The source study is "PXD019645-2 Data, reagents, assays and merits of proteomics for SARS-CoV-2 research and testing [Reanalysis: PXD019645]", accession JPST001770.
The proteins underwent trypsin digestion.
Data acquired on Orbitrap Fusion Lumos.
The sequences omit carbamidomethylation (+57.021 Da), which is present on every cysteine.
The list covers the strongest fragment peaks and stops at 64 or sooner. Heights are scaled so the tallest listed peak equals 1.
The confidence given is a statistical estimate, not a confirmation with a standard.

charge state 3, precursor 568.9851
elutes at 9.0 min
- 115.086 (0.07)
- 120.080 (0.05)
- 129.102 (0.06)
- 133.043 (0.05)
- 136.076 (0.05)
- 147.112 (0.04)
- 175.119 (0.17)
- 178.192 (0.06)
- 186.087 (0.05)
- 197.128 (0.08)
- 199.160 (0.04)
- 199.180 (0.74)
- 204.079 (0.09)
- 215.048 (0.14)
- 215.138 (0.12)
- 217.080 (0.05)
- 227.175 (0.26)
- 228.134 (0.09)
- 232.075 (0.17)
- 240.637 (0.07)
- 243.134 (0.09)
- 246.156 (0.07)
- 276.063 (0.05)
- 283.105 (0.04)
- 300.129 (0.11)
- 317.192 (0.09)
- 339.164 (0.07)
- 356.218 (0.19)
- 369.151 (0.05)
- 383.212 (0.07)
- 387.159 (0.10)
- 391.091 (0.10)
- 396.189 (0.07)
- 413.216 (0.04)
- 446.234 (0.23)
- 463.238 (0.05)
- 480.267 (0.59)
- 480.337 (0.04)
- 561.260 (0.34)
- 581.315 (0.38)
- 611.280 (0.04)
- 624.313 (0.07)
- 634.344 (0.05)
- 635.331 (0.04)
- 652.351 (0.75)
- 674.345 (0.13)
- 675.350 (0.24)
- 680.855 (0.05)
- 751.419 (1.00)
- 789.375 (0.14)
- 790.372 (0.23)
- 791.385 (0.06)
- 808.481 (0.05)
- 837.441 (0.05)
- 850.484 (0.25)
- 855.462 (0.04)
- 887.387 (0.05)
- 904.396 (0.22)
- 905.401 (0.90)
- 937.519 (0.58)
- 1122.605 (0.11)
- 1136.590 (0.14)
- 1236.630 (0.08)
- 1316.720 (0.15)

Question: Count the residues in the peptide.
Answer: It contains 16 residues.

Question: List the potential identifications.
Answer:
  IIEINGQSVVATPHAR [99%]

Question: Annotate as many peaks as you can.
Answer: {"175.119": "y1", "186.087": "int GQ", "199.180": "a2", "215.138": "int IE-CO", "227.175": "b2", "228.134": "int IN", "240.637": "y4++", "243.134": "int IE", "246.156": "y2", "300.129": "int NGQ", "356.218": "b3", "383.212": "y3", "387.159": "int NGQS", "413.216": "int INGQ", "463.238": "y4-NH3", "480.267": "y4", "581.315": "y5", "634.344": "y6-H2O", "635.331": "y6-NH3", "652.351": "y6", "751.419": "y7", "837.441": "b8-H2O", "850.484": "y8", "855.462": "b8", "937.519": "y9", "1122.605": "y11"}